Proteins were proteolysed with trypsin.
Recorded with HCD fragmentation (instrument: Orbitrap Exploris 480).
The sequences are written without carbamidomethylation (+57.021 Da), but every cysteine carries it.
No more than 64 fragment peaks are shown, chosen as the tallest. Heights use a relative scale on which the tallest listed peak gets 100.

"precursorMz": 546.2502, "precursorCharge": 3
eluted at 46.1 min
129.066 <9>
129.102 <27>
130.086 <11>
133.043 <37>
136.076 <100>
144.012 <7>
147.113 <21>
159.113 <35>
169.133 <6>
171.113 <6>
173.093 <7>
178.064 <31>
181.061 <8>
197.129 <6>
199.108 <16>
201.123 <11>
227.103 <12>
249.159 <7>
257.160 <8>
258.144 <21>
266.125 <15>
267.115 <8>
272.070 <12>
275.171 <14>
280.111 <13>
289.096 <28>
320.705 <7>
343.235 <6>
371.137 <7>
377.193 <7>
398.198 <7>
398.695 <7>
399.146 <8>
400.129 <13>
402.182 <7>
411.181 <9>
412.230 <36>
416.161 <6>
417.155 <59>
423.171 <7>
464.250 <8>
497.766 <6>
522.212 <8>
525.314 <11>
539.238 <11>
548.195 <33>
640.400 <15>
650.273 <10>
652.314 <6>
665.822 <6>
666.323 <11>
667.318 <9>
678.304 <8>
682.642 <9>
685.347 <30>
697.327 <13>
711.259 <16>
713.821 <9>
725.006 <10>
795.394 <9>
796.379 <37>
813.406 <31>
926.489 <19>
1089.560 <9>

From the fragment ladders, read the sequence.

For the precursor at m/z 546.2502 in charge state 3+, the neutral mass is 1635.729 Da.

y series (read from the C-terminus; start 19.018, water plus a proton):
y1 147.113: +128.095 = K
y2 275.171: +128.058 = Q
y3 412.230: +137.059 = H
y4 525.314: +113.084 = L/I
y5 685.347: +160.033 = C(+57.02)
y6 813.406: +128.059 = Q
y7 926.489: +113.083 = L/I
y8 1089.560: +163.071 = Y
From the end of the y ladder to the whole peptide (MH+): 547.18 = an unassigned stretch

b series, read from the N-terminus, beginning at a proton (1.007):
b2 289.096: +288.089 = possibly C(+57.02) + Q (order not shown)
b3 417.155: +128.059 = Q
b4 548.195: +131.040 = M
b5 711.259: +163.064 = Y

From these steps alone: <gap 288.089>QMYLQCLHQK. Mass does not tell L from I, so L stands for either.

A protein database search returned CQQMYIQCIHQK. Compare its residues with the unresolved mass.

Gap 288.089 -> C(cam)Q (288.089)
The peptide's calculated mass is 1635.732 Da.

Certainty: near certain, 99%
Fragment annotation: {"147.113": "y1", "275.171": "y2", "412.230": "y3", "525.314": "y4", "685.347": "y5", "813.406": "y6", "926.489": "y7", "1089.560": "y8", "289.096": "b2", "417.155": "b3", "548.195": "b4", "711.259": "b5", "129.102": "y1-H2O", "130.086": "y1-NH3", "257.160": "y2-H2O", "258.144": "y2-NH3", "796.379": "y6-NH3", "398.695": "y6-NH3^2", "272.070": "b2-NH3", "399.146": "b3-H2O", "400.129": "b3-NH3", "133.043": "a1", "266.125": "int. HQ", "402.182": "int. IQC", "411.181": "int. CIH", "423.171": "int. QMY", "539.238": "int. QCIH", "136.076": "immonium Y"}